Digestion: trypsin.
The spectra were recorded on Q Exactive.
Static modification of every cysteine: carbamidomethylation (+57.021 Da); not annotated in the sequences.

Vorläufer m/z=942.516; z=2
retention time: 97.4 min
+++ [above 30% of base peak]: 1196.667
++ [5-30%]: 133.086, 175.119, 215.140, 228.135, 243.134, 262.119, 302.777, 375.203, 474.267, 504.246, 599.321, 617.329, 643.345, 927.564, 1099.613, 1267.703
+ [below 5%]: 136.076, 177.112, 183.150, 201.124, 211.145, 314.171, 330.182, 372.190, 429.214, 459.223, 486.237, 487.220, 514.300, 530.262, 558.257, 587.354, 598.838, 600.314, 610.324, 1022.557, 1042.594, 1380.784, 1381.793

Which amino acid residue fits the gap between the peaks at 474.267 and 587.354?
The step is 113.087; leucine or isoleucine (L/I) has residue mass 113.084 and matches it.

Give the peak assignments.
175.12 = y1, 215.14 = a2, 228.14 = NL internal, 243.13 = b2, 262.12 = FN internal, 372.19 = b3-H2O, 375.20 = IFN internal, 474.27 = y4, 486.24 = b4-H2O, 487.22 = b4-NH3, 504.25 = b4, 587.35 = y5, 598.84 = y11(2+), 599.32 = b5-H2O, 610.32 = PGDNLL internal, 617.33 = b5, 927.56 = y8, 1042.59 = y9, 1099.61 = y10, 1196.67 = y11, 1267.70 = y12, 1380.78 = y13, 1381.79 = y13 isotope

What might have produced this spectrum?
- EIFNLAPGDNLLLLADR (0.99)

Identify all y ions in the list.
y1, y4, y5, y8, y9, y10, y11, y12 and y13.

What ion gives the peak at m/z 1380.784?
m/z 1380.784 is due to y13, that is, the last 13 residues (LAPGDNLLLLADR), charge 1+.